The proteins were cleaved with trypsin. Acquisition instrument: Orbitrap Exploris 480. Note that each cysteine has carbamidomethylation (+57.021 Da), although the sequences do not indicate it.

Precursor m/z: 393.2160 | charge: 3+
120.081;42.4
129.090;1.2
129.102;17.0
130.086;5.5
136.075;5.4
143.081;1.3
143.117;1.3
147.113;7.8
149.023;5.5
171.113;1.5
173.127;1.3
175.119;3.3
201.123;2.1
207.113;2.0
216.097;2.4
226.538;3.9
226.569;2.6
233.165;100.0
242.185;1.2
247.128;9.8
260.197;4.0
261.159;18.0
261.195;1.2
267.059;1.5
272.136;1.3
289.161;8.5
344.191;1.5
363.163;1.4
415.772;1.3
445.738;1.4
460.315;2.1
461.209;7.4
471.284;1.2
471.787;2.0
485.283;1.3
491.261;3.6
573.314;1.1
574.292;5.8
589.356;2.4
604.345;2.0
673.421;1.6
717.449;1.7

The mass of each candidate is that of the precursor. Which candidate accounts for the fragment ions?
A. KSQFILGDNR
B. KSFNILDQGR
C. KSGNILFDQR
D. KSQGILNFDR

It is A, KSQFILGDNR. Series b and y, matched ions: 7 for A, 1 for B, 1 for C and 2 for D.

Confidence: almost certain
Fragment annotation:
mz,ion
120.081,imm(F)
175.119,y1
272.136,y2-NH3
289.161,y2
344.191,b3
363.163,internal-SQF
461.209,y4
491.261,b4
574.292,y5
604.345,b5